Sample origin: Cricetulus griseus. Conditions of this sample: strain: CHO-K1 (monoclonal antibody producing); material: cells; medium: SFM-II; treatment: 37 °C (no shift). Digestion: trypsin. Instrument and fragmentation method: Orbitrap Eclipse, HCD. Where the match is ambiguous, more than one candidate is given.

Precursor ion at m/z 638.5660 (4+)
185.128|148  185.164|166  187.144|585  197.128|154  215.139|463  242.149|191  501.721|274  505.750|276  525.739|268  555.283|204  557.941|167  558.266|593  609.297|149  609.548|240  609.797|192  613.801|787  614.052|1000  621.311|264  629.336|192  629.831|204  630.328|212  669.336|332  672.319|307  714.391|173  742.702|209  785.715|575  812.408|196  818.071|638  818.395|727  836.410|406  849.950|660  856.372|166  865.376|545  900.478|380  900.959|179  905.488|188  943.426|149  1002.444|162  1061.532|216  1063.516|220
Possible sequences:
1) VPELRPSTDNVLDIHSQDC(cam)ISR (0.90)
PTMs: carbamidomethylation on C19; Elemental formula: C106H175N33O38S; Mass error: -5.8 ppm; Matched intensity: 41%; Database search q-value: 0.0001; Order not shown by the fragments: L4-N10, L12-D13, S16-R22
Peak annotations: b2 = 197.128, y8²⁺ = 501.721, b10²⁺ = 555.283, y9²⁺ = 558.266, y21⁴⁺ = 613.801, y21⁴⁺ 13C = 614.052, y11²⁺ = 672.319, y19³⁺ = 742.702, y20³⁺ = 785.715, y21³⁺ = 818.071, y7 = 865.376, y8 = 1002.444